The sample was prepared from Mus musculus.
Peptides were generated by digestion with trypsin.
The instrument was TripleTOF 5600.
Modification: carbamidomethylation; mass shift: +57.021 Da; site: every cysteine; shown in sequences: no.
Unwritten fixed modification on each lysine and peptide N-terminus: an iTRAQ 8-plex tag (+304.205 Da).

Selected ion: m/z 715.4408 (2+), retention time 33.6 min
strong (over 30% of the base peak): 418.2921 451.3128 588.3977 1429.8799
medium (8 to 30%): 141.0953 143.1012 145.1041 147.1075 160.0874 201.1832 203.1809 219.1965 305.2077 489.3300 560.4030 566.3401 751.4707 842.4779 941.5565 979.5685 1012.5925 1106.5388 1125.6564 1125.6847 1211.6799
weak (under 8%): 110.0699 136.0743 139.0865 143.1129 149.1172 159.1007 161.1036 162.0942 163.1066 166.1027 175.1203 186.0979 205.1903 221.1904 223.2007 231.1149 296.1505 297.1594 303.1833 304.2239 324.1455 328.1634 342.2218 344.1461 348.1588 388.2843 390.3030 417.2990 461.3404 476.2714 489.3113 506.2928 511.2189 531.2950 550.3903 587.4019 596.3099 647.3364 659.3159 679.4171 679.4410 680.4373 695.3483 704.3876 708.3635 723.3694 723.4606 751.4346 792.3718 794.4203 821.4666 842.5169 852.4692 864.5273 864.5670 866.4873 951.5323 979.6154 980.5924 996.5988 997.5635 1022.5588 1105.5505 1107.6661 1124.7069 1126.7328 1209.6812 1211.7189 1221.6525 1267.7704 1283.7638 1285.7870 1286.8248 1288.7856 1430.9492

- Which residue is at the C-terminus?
  Lysine, symbol K.

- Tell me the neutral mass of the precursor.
  1428.867 Da, found by subtracting 1.00728 from the m/z and multiplying the difference by 2.

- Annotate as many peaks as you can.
  parent 1429.8799; b1 418.2921; y1 451.3128; b3 588.3977; b2 489.3300; y6 1012.5925; y2 566.3401; y4 842.4779; whole tag 305.2077; y5 941.5565; a3 560.4030; b6 979.5685; b4 751.4707; a4 723.4606; a1 390.3030; Imm-Y 136.0743; y3 679.4171; a2 461.3404; b5 864.5273

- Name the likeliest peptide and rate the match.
  #1 LAVYIDK 0.99